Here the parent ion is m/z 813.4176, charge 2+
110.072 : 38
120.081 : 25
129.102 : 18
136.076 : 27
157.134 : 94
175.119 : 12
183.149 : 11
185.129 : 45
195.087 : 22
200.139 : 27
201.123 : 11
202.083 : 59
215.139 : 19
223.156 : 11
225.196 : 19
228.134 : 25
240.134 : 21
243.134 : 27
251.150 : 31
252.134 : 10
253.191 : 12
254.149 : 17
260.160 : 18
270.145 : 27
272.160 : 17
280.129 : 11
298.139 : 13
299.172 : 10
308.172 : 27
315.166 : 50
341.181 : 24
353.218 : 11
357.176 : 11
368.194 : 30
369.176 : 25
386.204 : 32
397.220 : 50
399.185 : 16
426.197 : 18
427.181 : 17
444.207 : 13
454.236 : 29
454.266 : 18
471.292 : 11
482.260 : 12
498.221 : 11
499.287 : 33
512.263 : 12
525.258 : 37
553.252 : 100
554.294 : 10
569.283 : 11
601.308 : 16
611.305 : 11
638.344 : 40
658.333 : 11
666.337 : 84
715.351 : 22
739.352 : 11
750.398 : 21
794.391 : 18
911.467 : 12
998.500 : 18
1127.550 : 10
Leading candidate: ALSNLESVPGGFGHLQ (confidence 0.99)
Modified residues: none | Formula: C72H112N20O23 | Monoisotopic mass: 1624.8209 Da | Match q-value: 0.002 | Measured neutral mass: 1624.821 Da | Order not fixed by the main ion series: A1-L2, V8-P9, L15-Q16
Fragment assignments:
260.160,y2 +LQ
397.220,y3 +H
454.236,y4 +G
601.308,y5 +F
658.333,y6 +G
998.500,y10
1127.550,y11 +E
185.129,b2 +AL
272.160,b3 +S
386.204,b4 +N
499.287,b5 +L
715.351,b7 +ES
911.467,b9 +VP
243.134,y2-NH3
254.149,b3-H2O
368.194,b4-H2O
369.176,b4-NH3
482.260,b5-NH3
611.305,b6-NH3
157.134,a2
471.292,a5
308.172,internal-GHL
315.166,internal-LSN
341.181,internal-SVPG
357.176,internal-NLE
444.207,internal-SNLE
553.252,internal-PGGFGH
110.072,imm(H)
120.081,imm(F)

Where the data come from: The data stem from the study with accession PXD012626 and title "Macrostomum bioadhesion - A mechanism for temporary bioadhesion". The origin of the sample is Macrostomum lignano. Sample conditions: strain: DV1. The enzyme used for digestion was trypsin. The fragmentation method was HCD, and the measurements were made on Q Exactive.